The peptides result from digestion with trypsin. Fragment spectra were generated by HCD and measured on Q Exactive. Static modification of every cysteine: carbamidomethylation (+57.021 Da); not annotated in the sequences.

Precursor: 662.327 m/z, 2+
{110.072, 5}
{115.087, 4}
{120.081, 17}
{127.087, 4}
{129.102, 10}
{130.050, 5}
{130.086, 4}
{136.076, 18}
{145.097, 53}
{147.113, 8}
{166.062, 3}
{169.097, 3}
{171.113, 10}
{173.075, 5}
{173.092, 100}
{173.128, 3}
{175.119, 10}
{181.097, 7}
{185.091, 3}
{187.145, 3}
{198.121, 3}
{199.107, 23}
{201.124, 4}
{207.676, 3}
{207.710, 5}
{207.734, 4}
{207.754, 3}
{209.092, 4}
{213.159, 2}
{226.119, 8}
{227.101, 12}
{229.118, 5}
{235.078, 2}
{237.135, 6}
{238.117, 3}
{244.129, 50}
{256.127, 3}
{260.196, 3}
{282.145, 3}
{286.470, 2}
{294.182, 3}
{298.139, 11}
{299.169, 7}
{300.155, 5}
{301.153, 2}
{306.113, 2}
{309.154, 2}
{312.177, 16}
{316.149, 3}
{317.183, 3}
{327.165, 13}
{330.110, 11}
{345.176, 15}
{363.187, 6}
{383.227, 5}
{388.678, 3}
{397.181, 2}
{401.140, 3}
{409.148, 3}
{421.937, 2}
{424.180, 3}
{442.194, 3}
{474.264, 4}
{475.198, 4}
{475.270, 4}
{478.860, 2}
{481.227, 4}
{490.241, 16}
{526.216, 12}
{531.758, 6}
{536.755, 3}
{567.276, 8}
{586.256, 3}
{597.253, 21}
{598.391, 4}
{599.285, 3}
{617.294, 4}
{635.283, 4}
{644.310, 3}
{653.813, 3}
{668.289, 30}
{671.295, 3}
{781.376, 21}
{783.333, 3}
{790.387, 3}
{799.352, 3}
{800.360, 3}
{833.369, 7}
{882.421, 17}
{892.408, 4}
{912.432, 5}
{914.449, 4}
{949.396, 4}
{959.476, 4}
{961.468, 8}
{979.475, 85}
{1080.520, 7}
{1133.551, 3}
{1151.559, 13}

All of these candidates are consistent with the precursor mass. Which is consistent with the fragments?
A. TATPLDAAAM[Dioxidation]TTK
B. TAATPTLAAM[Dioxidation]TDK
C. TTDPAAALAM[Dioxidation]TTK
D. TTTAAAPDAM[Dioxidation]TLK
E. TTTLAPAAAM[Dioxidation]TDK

Answer: B, TAATPTLAAM[Dioxidation]TDK. Compare the matched b and y ions: 3 for A, 15 for B, 1 for C, 2 for D and 6 for E.

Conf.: 0.90
Fragment assignments:
y1-H2O	129.102
y1-NH3	130.086
a2	145.097
y1	147.113
int(TP-CO)	171.113
b2	173.092
int(TP-H2O)	181.097
int(TP)	199.107
b3-H2O	226.119
b3	244.129
int(TPT-H2O)	282.145
int(TPT)	300.155
int(AAM[Dioxidation])	306.113
a4	317.183
b4-H2O	327.165
b4	345.176
y3	363.187
int(PTLA)	383.227
y9^2+	490.241
y4	526.216
y10-H2O^2+	531.758
y11-H2O^2+	567.276
y5	597.253
int(PTLAAM[Dioxidation])	617.294
p-NH3^2+	653.813
y6	668.289
y7	781.376
y8	882.421
b10	961.468
y9	979.475
y10	1080.520
y11-H2O	1133.551
y11	1151.559